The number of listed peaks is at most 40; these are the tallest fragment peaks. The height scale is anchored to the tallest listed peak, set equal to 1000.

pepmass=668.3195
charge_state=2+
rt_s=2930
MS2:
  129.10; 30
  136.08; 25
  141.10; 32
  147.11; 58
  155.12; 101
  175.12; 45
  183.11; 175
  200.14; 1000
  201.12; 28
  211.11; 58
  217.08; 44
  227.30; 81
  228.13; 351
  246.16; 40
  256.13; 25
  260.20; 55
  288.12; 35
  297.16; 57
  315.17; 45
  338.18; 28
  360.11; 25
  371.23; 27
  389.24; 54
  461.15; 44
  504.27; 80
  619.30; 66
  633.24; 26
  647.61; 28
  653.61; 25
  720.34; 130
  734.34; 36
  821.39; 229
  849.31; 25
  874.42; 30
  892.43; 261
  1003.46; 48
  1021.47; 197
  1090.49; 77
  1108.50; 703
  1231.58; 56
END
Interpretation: NLSEATTDDELK [very high, 99%]
PTMs: none; Explained intensity: 87%; Bonds covered: 10 of 11; Stretches of unproven order: N1-L2
Peaks accounted for: 200.14 a2; 1108.50 y10; 228.13 b2; 892.43 y8; 821.39 y7; 1021.47 y9; 183.11 int LS-H2O; 720.34 y6; 504.27 y4; 1090.49 y10-H2O; 619.30 y5; 211.11 b2-NH3; 147.11 y1; 297.16 b3-H2O; 260.20 y2; 389.24 y3; 1003.46 y9-H2O; 315.17 b3; 217.08 int SE; 461.15 int TDDE; 288.12 int SEA; 129.10 y1-H2O; 874.42 y8-H2O; 201.12 int LS; 371.23 y3-H2O; 360.11 int DDE

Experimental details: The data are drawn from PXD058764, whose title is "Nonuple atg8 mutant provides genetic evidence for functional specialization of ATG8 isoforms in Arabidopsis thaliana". The material is from Arabidopsis thaliana. Experimental condition: strain: Col-0; material: seedlings, 7-day-old; extract: streptavidin pull-down of biotinylated proteins, on-bead trypsin digest. The proteins underwent trypsin digestion. The measurements used Orbitrap Exploris 480 as the mass spectrometer and HCD for fragmentation.